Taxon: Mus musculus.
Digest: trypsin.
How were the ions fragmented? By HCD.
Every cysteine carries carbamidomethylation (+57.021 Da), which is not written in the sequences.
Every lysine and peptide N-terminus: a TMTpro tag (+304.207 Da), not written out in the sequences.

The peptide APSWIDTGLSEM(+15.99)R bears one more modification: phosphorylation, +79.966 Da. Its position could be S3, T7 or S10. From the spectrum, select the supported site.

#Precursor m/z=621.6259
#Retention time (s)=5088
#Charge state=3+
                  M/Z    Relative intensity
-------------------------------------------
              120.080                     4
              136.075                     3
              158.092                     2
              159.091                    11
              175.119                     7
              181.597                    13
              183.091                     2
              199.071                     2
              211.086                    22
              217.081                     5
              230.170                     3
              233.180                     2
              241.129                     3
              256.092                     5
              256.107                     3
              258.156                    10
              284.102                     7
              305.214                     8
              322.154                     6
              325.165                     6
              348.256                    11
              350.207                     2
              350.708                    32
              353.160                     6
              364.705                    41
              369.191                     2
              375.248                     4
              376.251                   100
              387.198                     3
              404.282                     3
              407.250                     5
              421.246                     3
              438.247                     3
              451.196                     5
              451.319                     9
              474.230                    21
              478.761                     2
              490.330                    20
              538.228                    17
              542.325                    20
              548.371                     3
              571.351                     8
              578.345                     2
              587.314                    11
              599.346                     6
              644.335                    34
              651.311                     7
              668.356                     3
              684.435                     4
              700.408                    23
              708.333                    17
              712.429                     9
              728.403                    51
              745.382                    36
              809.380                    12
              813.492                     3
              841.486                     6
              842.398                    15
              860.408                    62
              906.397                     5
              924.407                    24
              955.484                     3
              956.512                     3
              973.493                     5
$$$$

Assigned site S3: APS(+79.97)WIDTGLSEM(+15.99)R. The ion evidence from y7+ at 809.380 and y8+ at 924.407 matches a modified S3 and not a modification on T7. For y4+ at 538.228, y6+ at 708.333 and y8+ at 924.407, S3 gives a match and placement on S10 gives none.

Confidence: almost certain, 99%
Peak assignments: y1+ = 175.119, y2+ = 322.154, y3+ = 451.196, y4+ = 538.228, y5+ = 651.311, y6+ = 708.333, y7+ = 809.380, y8+ = 924.407, b1+ = 376.251, y1-NH3+ = 158.092, y2-CH4SO+ = 258.156, y3-CH4SO+ = 387.198, y4-CH4SO+ = 474.230, y5-CH4SO+ = 587.314, y6-CH4SO+ = 644.335, y7-CH4SO+ = 745.382, y8-CH4SO+ = 860.408, y8-H2O+ = 906.397, y9-CH4SO+ = 973.493, b3-H3PO4+ = 542.325, b4-H3PO4+ = 728.403, b5-H3PO4+ = 841.486, b6-H3PO4+ = 956.512, a1+ = 348.256, W immonium = 159.091, intact tag = 305.214